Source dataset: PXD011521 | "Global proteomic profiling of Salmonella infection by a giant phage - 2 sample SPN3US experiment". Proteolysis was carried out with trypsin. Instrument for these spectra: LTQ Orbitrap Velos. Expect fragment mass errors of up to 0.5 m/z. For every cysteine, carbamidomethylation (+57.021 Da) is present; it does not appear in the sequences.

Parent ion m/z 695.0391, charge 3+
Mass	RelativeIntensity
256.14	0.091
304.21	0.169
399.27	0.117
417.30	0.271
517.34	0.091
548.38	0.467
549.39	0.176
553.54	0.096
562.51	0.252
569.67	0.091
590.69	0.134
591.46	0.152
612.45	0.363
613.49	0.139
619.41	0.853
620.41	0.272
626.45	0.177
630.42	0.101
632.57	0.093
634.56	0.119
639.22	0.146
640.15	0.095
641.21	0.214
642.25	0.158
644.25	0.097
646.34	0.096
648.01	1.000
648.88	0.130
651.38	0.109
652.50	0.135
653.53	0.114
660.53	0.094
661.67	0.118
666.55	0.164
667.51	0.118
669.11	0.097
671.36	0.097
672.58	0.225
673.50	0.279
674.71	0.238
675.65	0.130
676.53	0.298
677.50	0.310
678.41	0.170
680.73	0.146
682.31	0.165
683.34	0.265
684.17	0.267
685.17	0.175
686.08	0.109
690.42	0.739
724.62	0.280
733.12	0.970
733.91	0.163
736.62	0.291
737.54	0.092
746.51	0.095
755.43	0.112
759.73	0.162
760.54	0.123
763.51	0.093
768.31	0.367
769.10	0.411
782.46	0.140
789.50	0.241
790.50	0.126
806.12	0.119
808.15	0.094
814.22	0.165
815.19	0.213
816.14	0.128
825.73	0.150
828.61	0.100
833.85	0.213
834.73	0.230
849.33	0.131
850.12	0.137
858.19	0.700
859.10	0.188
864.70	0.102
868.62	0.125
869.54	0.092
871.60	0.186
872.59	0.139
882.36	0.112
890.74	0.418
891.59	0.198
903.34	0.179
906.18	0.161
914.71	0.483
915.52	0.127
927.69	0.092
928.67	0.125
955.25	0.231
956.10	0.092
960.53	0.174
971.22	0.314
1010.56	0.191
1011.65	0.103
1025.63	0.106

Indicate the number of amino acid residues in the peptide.
19 residues long.

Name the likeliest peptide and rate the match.
AALISRPWDLGNVAAMLER
Confidence: 99%

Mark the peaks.
256.14,b3
304.21,y2
399.27,y3-H2O
417.30,y3
548.38,y4
549.39,y4 isotope
562.51,b10++
612.45,b6
613.49,b6 isotope
619.41,y5
620.41,y5 isotope
648.01,b12++
690.42,y6
733.12,b14++
736.62,y13++
768.31,b15++
789.50,y7
790.50,y7 isotope
858.19,y15++
890.74,b17++
914.71,y16++
955.25,b18++
960.53,y9
971.22,y17++
1010.56,b9
1011.65,b9 isotope

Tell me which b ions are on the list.
b3, b6, b9, b10, b12, b14, b15, b17 and b18.

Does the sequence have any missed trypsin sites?
No missed cleavages.

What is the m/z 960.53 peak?
m/z 960.53 is identified as y9, representing the last 9 residues (GNVAAMLER), charge 1+.